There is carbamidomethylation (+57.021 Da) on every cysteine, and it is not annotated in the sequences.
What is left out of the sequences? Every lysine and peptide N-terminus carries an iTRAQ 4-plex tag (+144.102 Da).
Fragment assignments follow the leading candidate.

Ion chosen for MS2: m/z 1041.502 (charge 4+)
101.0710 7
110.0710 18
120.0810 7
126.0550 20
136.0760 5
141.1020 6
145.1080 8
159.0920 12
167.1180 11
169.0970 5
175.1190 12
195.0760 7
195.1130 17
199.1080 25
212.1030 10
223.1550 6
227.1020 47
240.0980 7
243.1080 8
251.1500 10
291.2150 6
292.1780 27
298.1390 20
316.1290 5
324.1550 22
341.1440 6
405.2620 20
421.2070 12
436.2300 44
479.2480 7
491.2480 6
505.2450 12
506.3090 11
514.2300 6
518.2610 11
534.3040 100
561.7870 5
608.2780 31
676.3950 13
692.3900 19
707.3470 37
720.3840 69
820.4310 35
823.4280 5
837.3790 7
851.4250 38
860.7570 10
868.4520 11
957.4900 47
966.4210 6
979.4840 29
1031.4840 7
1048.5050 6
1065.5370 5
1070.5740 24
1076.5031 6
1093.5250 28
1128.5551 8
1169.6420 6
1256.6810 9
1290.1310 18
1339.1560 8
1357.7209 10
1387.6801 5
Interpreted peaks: 175.1190 [y(1)] | 436.2300 [y(3)] | 608.2780 [y(5)] | 707.3470 [y(6)] | 820.4310 [y(7)] | 957.4900 [y(8)] | 479.2480 [y(8)++] | 1070.5740 [y(9)] | 1169.6420 [y(10)] | 1256.6810 [y(11)] | 1357.7209 [y(12)] | 1128.5551 [y(19)++] | 1290.1310 [y(22)++] | 292.1780 [b(1)] | 405.2620 [b(2)] | 534.3040 [b(3)] | 720.3840 [b(4)] | 851.4250 [b(5)] | 979.4840 [b(6)] | 1093.5250 [b(7)] | 1076.5031 [b(7)-NH3] | 506.3090 [a(3)] | 692.3900 [a(4)] | 823.4280 [a(5)] | 1065.5370 [a(7)] | 141.1020 [int AP-CO] | 167.1180 [int PP-CO] | 169.0970 [int AP] | 195.1130 [int PP] | 199.1080 [int PT] | 212.1030 [int NP] | 223.1550 [int LH-CO] | 227.1020 [int PE] | 243.1080 [int QN] | 251.1500 [int LH] | 298.1390 [int PEA] | 316.1290 [int EW] | 324.1550 [int PPE] | 341.1440 [int NPE] | 421.2070 [int PPPE] | 514.2300 [int EPTW] | 518.2610 [int PPPPE] | 101.0710 [immonium Q] | 110.0710 [immonium H] | 120.0810 [immonium F] | 159.0920 [immonium W] | 145.1080 [intact tag]
Ranking:
  FIEWMQNPEAPPPPEPTWEEQQTSVLHLVGDNFR (0.99)
Mods: only the fixed ones; Molecular formula: C187[13C]3H276N47[15N]O56S; Theoretical neutral mass: 4162.0017 Da; Explained intensity: 87%; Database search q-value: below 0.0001; Source protein: Protein disulfide-isomerase A5 (Pdia5, Q921X9); Protein positions: 373-406; Organism: Mus musculus; Measured neutral mass: 4161.979 Da; Residues the ladder does not order: P8-P12, P13-E15, P16-Q22, G30-D31, N32-F33

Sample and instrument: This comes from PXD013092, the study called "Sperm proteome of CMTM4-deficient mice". Species of origin: Mus musculus. The sample: material: sperm; itraq mix: Cmtm4 knockout and wild type. Proteolytic enzyme: trypsin. The peptides were measured on Q Exactive.